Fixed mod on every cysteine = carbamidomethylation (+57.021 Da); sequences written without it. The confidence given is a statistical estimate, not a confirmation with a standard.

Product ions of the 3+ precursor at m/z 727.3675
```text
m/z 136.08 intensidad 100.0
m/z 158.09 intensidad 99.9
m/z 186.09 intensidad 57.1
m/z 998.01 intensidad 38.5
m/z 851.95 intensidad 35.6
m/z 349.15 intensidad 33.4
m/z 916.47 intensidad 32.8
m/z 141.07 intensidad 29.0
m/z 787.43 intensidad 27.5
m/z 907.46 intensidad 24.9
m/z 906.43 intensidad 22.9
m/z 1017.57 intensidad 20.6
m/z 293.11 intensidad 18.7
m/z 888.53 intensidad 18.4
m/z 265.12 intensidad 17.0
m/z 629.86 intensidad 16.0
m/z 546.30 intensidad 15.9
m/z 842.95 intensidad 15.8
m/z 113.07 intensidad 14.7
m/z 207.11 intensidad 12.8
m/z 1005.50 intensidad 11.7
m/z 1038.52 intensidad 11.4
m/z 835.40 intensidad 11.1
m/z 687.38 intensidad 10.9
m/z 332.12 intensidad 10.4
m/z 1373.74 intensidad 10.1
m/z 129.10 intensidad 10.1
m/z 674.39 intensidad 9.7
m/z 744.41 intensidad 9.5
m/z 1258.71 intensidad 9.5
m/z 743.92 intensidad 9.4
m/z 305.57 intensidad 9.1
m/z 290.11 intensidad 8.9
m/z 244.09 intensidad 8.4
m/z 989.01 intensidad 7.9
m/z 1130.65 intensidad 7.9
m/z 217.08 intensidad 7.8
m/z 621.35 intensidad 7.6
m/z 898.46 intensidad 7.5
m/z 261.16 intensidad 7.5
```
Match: NAYEESLDQLETLKRENK (99%)
Monoisotopic mass: 2179.0757 Da
Intensity explained: 83%
Backbone bonds with an ion: 13 of 17
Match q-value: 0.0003
Neutral mass: 2179.081 Da
Fragment matches: {"y2": 261.16, "y4": 546.30, "y5": 674.39, "y7": 888.53, "y8": 1017.57, "y9": 1130.65, "y10": 1258.71, "y10++": 629.86, "y11": 1373.74, "y11++": 687.38, "y12++": 743.92, "y13++": 787.43, "y14++": 851.95, "y15++": 916.47, "y16++": 998.01, "b2": 186.09, "b3": 349.15, "y1-H2O": 129.10, "y10-NH3++": 621.35, "y14-H2O++": 842.95, "y15-H2O++": 907.46, "y16-H2O++": 989.01, "b3-NH3": 332.12, "a2": 158.09, "int(ES)": 217.08, "int(DQ)": 244.09, "int(YE-CO)": 265.12, "int(YE)": 293.11, "Y immonium": 136.08, "y12++ M+1": 744.41}

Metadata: The material is from Mus musculus. The digestion used trypsin. Fragmentation by HCD.